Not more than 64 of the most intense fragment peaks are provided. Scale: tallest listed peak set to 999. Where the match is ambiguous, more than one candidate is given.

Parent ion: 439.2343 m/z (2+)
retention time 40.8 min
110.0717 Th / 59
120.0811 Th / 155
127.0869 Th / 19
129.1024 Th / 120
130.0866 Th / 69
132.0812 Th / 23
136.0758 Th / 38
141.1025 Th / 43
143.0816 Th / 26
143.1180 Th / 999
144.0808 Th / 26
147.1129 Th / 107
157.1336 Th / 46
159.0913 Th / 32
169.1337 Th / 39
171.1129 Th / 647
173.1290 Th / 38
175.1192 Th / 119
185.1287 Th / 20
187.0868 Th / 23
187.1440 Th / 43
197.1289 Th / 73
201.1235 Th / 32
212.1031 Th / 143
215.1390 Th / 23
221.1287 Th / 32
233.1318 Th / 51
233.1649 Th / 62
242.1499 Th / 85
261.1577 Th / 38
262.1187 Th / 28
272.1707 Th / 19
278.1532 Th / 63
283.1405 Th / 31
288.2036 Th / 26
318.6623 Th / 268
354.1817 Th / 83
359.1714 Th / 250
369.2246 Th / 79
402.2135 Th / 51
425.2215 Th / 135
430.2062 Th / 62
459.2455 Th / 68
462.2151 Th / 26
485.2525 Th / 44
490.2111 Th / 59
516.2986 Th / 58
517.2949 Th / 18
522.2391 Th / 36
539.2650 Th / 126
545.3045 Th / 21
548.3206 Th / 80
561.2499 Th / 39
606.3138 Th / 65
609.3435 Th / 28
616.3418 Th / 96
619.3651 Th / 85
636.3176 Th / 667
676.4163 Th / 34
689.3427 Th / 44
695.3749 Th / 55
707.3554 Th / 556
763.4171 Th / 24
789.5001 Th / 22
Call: GLAPNFMK (prob. 80%); alternatively GIAPNFMK (prob. 20%)
Measured neutral mass: 876.454 Da
Assignments (best match):
147.1129: y1
278.1532: y2
425.2215: y3
539.2650: y4
636.3176: y5
318.6623: y5^2
707.3554: y6
354.1817: y6^2
171.1129: b2
242.1499: b3
129.1024: y1-18
130.0866: y1-17
522.2391: y4-17
402.2135: y7-17^2
143.1180: a2
157.1336: int. LA-28
185.1287: int. LA
212.1031: int. PN
262.1187: int. NF
283.1405: int. APN
359.1714: int. PNF
430.2062: int. APNF
490.2111: int. PNFM
120.0811: F immonium

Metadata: Biological source: Homo sapiens. enzyme=trypsin. Precursor fragmentation: HCD.